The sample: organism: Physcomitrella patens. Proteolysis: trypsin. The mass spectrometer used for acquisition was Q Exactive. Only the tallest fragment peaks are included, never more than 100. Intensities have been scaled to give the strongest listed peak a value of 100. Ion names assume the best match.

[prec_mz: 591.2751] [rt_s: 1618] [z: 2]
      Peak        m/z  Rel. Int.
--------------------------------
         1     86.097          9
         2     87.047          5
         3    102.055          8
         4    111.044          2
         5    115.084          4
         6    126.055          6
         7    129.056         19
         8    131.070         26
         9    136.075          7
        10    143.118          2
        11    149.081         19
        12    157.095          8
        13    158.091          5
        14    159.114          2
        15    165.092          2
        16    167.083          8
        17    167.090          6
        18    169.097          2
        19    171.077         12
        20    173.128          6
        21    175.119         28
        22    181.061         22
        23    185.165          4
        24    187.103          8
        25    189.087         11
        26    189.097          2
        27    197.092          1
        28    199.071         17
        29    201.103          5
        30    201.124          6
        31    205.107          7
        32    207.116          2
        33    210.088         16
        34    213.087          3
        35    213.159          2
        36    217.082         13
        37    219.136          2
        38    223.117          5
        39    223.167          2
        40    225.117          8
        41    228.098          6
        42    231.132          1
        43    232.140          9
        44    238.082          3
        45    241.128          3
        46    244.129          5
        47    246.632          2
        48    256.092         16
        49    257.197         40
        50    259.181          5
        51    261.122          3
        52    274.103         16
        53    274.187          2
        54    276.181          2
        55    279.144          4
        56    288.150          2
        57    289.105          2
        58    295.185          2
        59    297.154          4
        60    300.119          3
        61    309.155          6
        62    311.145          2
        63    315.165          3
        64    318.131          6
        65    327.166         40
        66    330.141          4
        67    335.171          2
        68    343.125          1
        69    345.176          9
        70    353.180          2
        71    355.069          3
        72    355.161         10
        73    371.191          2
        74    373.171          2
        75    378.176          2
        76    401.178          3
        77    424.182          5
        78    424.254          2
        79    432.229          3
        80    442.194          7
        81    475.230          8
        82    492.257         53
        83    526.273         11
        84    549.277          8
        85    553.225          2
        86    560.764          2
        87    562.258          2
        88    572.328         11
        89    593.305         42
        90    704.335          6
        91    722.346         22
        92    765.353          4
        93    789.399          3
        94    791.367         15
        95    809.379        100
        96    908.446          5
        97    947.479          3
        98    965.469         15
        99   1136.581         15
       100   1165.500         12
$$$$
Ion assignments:
| m/z | ion |
|---|---|
| 809.379 | y7 |
| 492.257 | y4 |
| 593.305 | y5 |
| 175.119 | y1 |
| 722.346 | y6 |
| 199.071 | b2-H2O |
| 256.092 | b3-H2O |
| 274.103 | b3 |
| 791.367 | y7-H2O |
| 965.469 | y9 |
| 217.082 | b2 |
| 189.087 | a2 |
| 355.161 | b4-H2O |
| 345.176 | a4 |
| 232.140 | y2 |
| 475.230 | y4-NH3 |
| 157.095 | GV internal |
| 102.055 | a1 |
| 442.194 | b5-H2O |
| 136.075 | imm(Y) |
| 704.335 | y6-H2O |
| 318.131 | SET internal |
| 158.091 | y1-NH3 |
| 244.129 | SGV internal |
| 908.446 | y8 |
| 297.154 | y5²⁺ |
| 300.119 | SET-H2O internal |
| 261.122 | PY internal |
| 373.171 | b4 |
| 288.150 | y5-H2O²⁺ |
| 378.176 | y3-NH3 |
Sequence: ESGVSETPYGR (99%)
Formula: C49H76N14O20; Calculated mass: 1180.5360 Da; Protein match: rRNA methyltransferase 1, mitochondrial (LOC112294482, A0A2K1J4B0); Location: 111-121; Precursor neutral mass: 1180.536 Da; Order taken from the database: E1-S2, P8-Y9